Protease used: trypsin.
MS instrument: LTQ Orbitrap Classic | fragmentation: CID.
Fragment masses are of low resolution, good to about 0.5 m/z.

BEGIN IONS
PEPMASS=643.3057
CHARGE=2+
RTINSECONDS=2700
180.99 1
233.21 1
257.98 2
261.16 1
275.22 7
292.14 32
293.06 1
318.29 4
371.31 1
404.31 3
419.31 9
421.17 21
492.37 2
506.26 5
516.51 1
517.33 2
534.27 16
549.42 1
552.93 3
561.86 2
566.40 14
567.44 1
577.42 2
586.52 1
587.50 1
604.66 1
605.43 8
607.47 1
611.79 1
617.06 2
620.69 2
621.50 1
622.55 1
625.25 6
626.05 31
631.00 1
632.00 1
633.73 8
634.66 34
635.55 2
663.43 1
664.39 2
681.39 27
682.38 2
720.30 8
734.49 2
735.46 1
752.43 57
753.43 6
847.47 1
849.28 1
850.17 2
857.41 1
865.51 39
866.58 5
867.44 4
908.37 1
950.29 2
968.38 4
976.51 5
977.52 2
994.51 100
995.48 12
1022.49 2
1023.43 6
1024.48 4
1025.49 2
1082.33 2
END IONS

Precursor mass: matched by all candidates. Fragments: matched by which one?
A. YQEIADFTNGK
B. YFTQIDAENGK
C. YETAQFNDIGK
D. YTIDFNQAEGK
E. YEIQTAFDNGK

Select A (YQEIADFTNGK).

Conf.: 99%
Peak annotations: b2-NH3 (275.22), b2 (292.14), y3 (318.29), b3-NH3 (404.31), y4 (419.31), b3 (421.17), a4 (506.26), b4-NH3 (517.33), b4 (534.27), y10-H2O²⁺ (552.93), y5 (566.40), y5 13C (567.44), b5 (605.43), precursor-H2O²⁺ (634.66), y6-NH3 (664.39), y6 (681.39), y6 13C (682.38), b6 (720.30), y7 (752.43), y7 13C (753.43), y8 (865.51), y8 13C (866.58), b7 (867.44), b8 (968.38), y9-H2O (976.51), y9 (994.51), y9 13C (995.48)